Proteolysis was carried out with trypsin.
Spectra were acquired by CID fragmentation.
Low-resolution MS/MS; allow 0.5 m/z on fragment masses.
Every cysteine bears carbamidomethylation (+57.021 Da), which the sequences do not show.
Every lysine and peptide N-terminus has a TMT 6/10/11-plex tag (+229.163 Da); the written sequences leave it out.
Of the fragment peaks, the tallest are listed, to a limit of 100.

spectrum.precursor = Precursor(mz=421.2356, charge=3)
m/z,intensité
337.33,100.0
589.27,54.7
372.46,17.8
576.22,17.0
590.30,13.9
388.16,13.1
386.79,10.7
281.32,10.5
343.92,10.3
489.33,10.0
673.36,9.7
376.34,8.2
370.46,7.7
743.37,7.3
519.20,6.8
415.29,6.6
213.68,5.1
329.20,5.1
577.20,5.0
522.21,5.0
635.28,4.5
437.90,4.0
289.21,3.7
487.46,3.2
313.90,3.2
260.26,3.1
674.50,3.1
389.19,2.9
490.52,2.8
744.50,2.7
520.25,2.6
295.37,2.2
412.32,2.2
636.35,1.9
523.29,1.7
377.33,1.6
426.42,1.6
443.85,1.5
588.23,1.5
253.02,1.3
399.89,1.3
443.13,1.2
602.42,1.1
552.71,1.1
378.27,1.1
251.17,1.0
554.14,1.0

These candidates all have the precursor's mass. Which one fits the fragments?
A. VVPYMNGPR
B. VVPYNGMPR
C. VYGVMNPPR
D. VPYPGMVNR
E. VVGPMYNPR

D - VPYPGMVNR. Totals of matched b and y ions: 2 for A, 1 for B, 1 for C, 11 for D and 2 for E.

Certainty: secure
Peak annotations:
m/z 337.33: y6++
m/z 589.27: b3
m/z 372.46: b5++
m/z 576.22: y5
m/z 590.30: b3 iso1
m/z 388.16: y3
m/z 343.92: b4++
m/z 673.36: y6
m/z 743.37: b5
m/z 519.20: y4
m/z 329.20: b1
m/z 577.20: y5 iso1
m/z 260.26: y4++
m/z 674.50: y6 iso1
m/z 389.19: y3 iso1
m/z 744.50: b5 iso1
m/z 520.25: y4 iso1